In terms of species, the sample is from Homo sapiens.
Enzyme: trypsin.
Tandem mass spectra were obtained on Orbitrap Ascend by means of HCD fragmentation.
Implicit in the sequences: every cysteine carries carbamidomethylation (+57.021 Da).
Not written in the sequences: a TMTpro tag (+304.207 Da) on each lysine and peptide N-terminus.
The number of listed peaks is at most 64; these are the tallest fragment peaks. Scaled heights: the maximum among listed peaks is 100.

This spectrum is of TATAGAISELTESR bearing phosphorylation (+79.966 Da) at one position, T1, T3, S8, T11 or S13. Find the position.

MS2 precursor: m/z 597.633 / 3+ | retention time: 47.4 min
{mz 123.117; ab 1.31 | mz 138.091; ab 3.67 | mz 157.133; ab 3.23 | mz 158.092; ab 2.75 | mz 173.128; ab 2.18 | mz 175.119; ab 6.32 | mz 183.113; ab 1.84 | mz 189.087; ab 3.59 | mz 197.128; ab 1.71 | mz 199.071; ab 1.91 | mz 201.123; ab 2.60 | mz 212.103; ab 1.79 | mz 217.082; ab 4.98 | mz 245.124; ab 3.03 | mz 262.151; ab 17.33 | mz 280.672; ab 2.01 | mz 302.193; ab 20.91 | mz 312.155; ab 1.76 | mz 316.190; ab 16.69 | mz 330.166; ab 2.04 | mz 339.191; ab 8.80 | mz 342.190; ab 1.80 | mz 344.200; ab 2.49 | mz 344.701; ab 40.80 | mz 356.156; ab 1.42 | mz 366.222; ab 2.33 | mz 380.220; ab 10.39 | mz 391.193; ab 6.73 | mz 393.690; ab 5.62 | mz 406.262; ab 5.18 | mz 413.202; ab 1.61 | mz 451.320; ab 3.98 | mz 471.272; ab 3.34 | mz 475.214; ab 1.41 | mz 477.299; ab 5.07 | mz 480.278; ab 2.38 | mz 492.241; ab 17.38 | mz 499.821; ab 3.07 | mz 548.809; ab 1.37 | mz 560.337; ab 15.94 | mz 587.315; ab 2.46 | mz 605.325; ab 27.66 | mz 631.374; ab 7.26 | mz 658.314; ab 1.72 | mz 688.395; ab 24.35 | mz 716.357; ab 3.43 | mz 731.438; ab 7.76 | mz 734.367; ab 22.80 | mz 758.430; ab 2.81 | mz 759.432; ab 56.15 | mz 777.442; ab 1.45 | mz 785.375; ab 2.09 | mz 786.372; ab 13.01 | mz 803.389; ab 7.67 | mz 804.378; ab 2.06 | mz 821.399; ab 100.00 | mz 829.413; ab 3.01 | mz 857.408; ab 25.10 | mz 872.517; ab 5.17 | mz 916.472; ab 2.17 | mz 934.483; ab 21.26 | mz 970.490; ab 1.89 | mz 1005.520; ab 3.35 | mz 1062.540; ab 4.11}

Site = T3; peptide = TAT[+79.9663]AGAISELTESR. T3 accounts for b1 at 406.262 and b2 at 477.299, which T1 cannot do. The evidence from y7 at 821.399, b6 at 857.408 and y8 at 934.483 fits T3 and not S8. y5 at 605.325, y7 at 821.399 and b6 at 857.408: consistent with T3, not with T11.

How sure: 99%
Fragment matches: y1-17 (158.092), IS-28 internal (173.128), y1 (175.119), IS-18 internal (183.113), SE-28 internal (189.087), SE-18 internal (199.071), IS internal (201.123), SE internal (217.082), y2-17 (245.124), y2 (262.151), ISE-18 internal (312.155), ISE internal (330.166), y3 (391.193), b1 (406.262), y4-17 (475.214), b2 (477.299), y4 (492.241), b3-98 (560.337), y5-18 (587.315), y5 (605.325), b4-98 (631.374), b3 (658.314), b5-98 (688.395), y6-18 (716.357), y6 (734.367), b6-98 (759.432), b5 (786.372), y7-18 (803.389), y7-17 (804.378), y7 (821.399), a6 (829.413), b6 (857.408), b7-98 (872.517), y8-18 (916.472), y8 (934.483), b7 (970.490), y9 (1005.520), y10 (1062.540)